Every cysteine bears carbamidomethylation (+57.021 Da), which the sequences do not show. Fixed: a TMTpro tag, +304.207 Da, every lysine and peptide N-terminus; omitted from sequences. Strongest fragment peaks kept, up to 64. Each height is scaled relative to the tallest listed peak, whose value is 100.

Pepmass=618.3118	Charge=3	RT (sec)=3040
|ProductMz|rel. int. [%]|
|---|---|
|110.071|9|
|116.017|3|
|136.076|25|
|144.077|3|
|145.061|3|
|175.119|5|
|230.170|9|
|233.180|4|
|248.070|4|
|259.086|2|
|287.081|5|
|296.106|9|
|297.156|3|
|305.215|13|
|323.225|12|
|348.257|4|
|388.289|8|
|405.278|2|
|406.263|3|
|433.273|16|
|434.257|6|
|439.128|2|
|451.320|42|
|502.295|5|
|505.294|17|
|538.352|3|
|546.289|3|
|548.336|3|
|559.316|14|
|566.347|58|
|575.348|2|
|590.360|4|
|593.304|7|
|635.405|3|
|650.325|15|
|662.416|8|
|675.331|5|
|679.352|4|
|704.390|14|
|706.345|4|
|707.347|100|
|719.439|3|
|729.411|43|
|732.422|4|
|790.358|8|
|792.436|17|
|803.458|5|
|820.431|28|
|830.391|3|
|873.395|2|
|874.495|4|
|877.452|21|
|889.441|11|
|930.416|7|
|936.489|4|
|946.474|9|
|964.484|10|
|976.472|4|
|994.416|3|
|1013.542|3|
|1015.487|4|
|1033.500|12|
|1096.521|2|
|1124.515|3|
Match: QCGGLGSCYDK (confidence 0.99)
PTMs: only the fixed ones | Chemical formula: C65[13C]14H127N17[15N]4O25S2 | Calculated mass: 1851.9104 Da | Precursor error: +1.7 ppm | Explained intensity: 69% | Stretches of unproven order: none
Peak identities:
707.347 → b4
566.347 → y2
729.411 → y3
451.320 → y1
820.431 → b5
136.076 → immonium Y
877.452 → b6
792.436 → a5
433.273 → b1
650.325 → b3
305.215 → intact tag
1033.500 → y6
889.441 → y4
964.484 → b7
946.474 → b7-H2O
593.304 → b2
936.489 → a7
1015.487 → y6-H2O
679.352 → a4
976.472 → y5
248.070 → SC internal
1124.515 → b8
548.336 → y2-H2O
145.061 → GS internal
1096.521 → a8
439.128 → CYD internal
405.278 → a1
Probable second peptide in the scan: EAINQGM(+15.99)DEELER (3+), giving y1 175.119, b2 505.294, y4 546.289, y5 675.331, b4 732.422, y6 790.358, y8 994.416

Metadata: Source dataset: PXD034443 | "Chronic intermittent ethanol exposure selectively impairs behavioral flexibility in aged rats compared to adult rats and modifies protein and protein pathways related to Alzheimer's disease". The origin of the sample is Rattus norvegicus. Recorded for this sample: material: hippocampus; time: young adult (8 weeks old at start); tmt mix: ethanol gavage and water gavage rats; fraction: 1. The sample was digested using trypsin. Instrument of acquisition: Q Exactive HF.